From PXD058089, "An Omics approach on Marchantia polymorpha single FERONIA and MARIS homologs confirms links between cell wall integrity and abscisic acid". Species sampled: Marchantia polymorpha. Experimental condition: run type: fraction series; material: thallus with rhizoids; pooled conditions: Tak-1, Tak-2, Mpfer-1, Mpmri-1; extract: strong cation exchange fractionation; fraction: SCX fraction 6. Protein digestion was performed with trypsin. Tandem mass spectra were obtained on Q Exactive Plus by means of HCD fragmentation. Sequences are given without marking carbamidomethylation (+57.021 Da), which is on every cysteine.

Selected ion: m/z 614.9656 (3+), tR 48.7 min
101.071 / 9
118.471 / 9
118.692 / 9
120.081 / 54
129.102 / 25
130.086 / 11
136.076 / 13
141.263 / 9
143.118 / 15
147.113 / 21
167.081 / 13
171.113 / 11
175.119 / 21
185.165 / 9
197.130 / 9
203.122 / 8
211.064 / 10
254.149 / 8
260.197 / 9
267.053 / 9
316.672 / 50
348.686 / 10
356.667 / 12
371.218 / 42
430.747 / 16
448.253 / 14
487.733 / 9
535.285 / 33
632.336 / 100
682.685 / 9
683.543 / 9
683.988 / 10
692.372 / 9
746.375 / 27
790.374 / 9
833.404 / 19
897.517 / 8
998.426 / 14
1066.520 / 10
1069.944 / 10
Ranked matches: {"LGFGGSTTSTTSNPSTATR": "90%"}
PTMs: none | Formula: C75H123N23O31 | Bonds covered: 6 of 18 | Order not shown by the fragments: L1-G2, F3-S12, T16-T18
Peak identities: F immonium (120.08) | a2 (143.12) | b2 (171.11) | y1 (175.12) | y6(2+) (316.67) | y4 (448.25) | y5 (535.29) | y6 (632.34) | y7 (746.38) | b9-18 (790.37)